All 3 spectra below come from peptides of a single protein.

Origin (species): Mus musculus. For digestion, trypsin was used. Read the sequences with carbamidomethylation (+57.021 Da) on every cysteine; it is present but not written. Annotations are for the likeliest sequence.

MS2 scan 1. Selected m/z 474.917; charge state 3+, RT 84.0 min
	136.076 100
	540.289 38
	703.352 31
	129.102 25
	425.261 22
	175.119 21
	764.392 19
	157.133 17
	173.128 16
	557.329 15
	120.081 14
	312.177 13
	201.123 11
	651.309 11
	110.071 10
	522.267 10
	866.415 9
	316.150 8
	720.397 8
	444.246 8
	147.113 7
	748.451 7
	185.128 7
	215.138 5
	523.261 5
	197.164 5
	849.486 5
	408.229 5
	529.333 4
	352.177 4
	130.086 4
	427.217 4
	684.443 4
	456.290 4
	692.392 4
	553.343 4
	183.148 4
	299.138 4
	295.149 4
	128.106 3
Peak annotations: 110.071 imm(H), 136.076 imm(Y), 173.128 int. LS-CO, 175.119 y1, 201.123 int. LS, 295.149 y2-NH3, 312.177 y2, 316.150 int. LSD, 352.177 y5++, 425.261 y3, 427.217 b4-NH3, 444.246 b4, 523.261 y4-NH3, 529.333 a5, 540.289 y4, 557.329 b5, 692.392 a6, 703.352 y5, 720.397 b6, 866.415 y6
Proposed sequence: KLSDLYYDIHR (confident)

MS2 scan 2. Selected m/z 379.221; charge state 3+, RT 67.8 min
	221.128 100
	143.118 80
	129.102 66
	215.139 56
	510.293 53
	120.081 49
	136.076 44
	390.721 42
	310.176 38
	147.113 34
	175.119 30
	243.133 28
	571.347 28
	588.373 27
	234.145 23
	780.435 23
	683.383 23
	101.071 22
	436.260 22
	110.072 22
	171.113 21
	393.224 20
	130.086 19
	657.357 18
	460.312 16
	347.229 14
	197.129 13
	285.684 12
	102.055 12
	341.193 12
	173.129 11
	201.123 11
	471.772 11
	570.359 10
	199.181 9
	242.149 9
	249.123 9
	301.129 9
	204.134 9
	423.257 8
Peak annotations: 101.071 imm(Q), 102.055 imm(E), 110.072 imm(H), 129.102 y1-H2O, 130.086 y1-NH3, 147.113 y1, 204.134 y2, 215.139 a2, 243.133 b2, 341.193 y3, 390.721 y7++, 683.383 y6, 780.435 y7
Proposed sequence: IELPTQLHGK (confident)

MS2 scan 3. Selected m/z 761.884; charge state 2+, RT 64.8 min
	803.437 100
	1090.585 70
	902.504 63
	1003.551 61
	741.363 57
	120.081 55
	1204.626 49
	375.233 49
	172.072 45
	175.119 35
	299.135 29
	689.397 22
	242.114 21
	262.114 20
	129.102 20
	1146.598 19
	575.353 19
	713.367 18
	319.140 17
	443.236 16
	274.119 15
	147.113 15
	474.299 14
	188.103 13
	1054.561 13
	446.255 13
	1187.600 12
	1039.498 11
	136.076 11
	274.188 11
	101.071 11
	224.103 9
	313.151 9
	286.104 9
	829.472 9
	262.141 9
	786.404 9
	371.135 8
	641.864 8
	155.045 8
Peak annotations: 120.081 imm(F), 155.045 b2-NH3, 172.072 b2, 175.119 y1, 274.188 y2, 319.140 b3, 375.233 y3, 474.299 y4, 575.353 y5, 689.397 y6, 786.404 y7-NH3, 803.437 y7, 902.504 y8, 1003.551 y9, 1090.585 y10, 1187.600 y11-NH3, 1204.626 y11
Proposed sequence: GNFNSTVNNTVTVR (confident)

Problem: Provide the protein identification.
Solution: Dedicator of cytokinesis protein 10 (Dock10, Q8BZN6).